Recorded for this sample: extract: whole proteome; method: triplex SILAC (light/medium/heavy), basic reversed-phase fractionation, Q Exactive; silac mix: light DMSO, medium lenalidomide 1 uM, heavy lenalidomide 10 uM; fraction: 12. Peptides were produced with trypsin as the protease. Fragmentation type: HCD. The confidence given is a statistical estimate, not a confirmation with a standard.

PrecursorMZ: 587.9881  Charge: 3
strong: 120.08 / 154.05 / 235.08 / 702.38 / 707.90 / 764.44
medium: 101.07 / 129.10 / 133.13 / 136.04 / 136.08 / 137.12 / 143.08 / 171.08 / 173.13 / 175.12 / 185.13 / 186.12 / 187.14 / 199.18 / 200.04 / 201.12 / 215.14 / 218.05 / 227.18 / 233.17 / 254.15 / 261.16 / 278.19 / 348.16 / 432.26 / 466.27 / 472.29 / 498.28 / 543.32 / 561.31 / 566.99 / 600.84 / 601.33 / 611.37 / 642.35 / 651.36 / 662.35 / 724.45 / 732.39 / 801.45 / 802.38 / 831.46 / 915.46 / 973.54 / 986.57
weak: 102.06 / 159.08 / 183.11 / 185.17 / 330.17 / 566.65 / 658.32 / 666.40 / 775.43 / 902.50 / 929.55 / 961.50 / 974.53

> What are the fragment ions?
175.12 = y1 +R, 472.29 = y4 +PIS, 601.33 = y5 +E, 702.38 = y6 +T, 801.45 = y7 +V, 929.55 = y8 +K, 986.57 = y9 +G, 543.32 = y10²⁺ +V, 600.84 = y11²⁺ +D, 651.36 = y12²⁺ +T, 707.90 = y13²⁺ +L, 764.44 = y14²⁺ +I, 235.08 = b2 +SM[+15.9949], 348.16 = b3 +I, 961.50 = b9, 171.08 = b2-CH4SO, 566.65 = precursor-CH4SO³⁺, 173.13 = VT-CO internal, 183.11 = VT-H2O internal, 186.12 = GK internal, 187.14 = LT-CO internal, 199.18 = IL-CO internal, 201.12 = VT internal, 215.14 = LT internal, 227.18 = IL internal, 330.17 = LTD internal, 102.06 = Imm-E, 566.99 = precursor-CH4SO³⁺+i

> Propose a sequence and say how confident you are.
SM[+15.9949]ILTDVGKVTEPISR, probability 0.99

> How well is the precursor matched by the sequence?
Computed m/z 587.9854, giving +4.7 ppm error.

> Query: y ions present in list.
y1, y4, y5, y6, y7, y8, y9, y10, y11, y12, y13 and y14.

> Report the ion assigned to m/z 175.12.
The peak at m/z 175.12 is y1: the last residue (R), charge 1+.